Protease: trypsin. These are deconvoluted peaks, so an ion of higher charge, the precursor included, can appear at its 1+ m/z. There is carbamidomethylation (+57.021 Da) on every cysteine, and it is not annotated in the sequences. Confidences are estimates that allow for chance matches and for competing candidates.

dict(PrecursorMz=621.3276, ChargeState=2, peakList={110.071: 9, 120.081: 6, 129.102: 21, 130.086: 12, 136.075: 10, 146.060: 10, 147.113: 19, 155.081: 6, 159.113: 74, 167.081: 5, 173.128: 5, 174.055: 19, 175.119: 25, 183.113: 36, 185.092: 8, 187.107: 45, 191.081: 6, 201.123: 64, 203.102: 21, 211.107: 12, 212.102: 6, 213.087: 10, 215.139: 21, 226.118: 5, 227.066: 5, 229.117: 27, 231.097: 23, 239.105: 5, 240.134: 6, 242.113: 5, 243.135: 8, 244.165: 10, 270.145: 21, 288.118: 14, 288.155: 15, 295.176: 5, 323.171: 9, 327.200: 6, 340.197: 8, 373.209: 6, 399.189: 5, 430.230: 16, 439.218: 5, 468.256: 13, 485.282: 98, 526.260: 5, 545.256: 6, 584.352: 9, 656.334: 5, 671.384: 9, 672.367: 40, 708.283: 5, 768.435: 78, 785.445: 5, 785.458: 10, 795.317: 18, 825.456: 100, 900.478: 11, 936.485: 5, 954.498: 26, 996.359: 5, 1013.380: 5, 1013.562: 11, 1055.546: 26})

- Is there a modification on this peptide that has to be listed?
  Nope.

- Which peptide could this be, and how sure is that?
  SVTEGPSVPAAAR
ID confidence: 99%

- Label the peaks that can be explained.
  155.081 [int GP] | 159.113 [a2] | 167.081 [int PS-H2O] | 173.128 [int VT-CO] | 175.119 [y1] | 183.113 [int VT-H2O] | 185.092 [int PS] | 187.107 [b2] | 201.123 [int VT] | 203.102 [int TE-CO] | 213.087 [int TE-H2O] | 231.097 [int TE] | 240.134 [int PAA] | 242.113 [int GPS] | 270.145 [b3-H2O] | 288.118 [int TEG] | 288.155 [b3] | 399.189 [b4-H2O] | 468.256 [y5-NH3] | 485.282 [y5] | 584.352 [y6] | 671.384 [y7] | 768.435 [y8] | 825.456 [y9] | 936.485 [y10-H2O] | 954.498 [y10] | 1055.546 [y11]

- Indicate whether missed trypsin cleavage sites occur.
  It has none.

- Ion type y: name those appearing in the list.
  y1, y5, y6, y7, y8, y9, y10 and y11.